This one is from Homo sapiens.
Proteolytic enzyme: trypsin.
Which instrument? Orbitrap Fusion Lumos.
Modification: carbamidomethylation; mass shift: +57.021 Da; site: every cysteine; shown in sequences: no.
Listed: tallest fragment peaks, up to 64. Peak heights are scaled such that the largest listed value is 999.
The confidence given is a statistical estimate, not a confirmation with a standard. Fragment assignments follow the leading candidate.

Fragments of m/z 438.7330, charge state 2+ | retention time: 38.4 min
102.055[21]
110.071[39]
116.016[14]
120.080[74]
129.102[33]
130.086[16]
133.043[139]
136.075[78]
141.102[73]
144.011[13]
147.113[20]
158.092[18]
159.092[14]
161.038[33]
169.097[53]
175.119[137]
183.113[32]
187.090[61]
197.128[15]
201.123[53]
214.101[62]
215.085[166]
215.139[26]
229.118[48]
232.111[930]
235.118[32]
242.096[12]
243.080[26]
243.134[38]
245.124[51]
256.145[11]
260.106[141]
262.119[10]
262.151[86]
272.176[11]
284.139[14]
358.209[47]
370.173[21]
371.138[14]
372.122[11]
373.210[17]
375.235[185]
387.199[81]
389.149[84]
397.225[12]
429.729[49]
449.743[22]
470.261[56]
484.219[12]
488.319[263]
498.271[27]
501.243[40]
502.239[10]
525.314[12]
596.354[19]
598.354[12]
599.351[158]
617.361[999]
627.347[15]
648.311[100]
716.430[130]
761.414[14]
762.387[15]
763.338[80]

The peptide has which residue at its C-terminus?
R (arginine).

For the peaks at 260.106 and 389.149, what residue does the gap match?
The match is glutamate (E): gap 129.043, residue mass 129.043.

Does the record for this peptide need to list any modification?
No, none.

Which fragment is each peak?
* 175.119 = y1
* 262.151 = y2
* 375.235 = y3
* 488.319 = y4
* 617.361 = y5
* 716.430 = y6
* 260.106 = b2
* 389.149 = b3
* 158.092 = y1-NH3
* 245.124 = y2-NH3
* 358.209 = y3-NH3
* 599.351 = y5-H2O
* 242.096 = b2-H2O
* 371.138 = b3-H2O
* 484.219 = b4-H2O
* 133.043 = a1
* 232.111 = a2
* 429.729 = p-H2O++
* 183.113 = int(LS-H2O)
* 201.123 = int(LS)
* 215.139 = int(EI-CO)
* 229.118 = int(VE)
* 243.134 = int(EI)
* 102.055 = immonium E

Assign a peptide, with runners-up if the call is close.
1. CVEILSR | 0.99